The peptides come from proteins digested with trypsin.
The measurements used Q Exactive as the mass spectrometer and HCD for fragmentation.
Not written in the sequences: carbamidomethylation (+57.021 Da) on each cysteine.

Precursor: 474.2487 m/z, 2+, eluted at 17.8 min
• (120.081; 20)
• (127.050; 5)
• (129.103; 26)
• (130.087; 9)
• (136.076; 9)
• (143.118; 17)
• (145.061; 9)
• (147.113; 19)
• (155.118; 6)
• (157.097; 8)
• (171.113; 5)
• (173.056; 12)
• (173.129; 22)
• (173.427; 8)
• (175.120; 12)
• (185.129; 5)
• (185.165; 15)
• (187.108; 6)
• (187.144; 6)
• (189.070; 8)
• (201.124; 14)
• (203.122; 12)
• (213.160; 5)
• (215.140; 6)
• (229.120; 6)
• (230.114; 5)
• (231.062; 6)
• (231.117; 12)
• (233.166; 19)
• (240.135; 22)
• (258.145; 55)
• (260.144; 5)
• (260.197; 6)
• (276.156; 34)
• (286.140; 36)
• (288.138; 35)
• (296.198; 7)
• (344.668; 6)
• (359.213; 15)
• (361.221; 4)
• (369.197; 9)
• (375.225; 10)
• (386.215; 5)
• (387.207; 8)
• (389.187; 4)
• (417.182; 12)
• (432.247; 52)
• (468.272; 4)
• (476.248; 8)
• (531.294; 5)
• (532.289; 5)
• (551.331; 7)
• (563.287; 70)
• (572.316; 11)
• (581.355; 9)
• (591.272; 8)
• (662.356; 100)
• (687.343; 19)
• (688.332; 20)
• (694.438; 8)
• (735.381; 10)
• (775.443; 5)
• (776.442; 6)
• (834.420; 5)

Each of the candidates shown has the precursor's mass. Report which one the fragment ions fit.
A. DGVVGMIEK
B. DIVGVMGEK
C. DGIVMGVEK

Option C: DGIVMGVEK. Matched fragment ions of the b and y series: 4 for A, 4 for B and 9 for C.

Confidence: 0.99
Ion assignments: y1 147.113, y2 276.156, y3 375.225, y4 432.247, y5 563.287, y6 662.356, y7 775.443, b2 173.056, b3 286.140, y1-H2O 129.103, y1-NH3 130.087, a2 145.061, a3 258.145, int GI-CO 143.118, int GV 157.097, int GI 171.113, int IV-CO 185.165, int MG 189.070, int VE-CO 201.124, int VM-CO 203.122, int IV 213.160, int VE 229.120, int VM 231.117, int VMG 288.138, int VMGV 387.207, int MGVE 417.182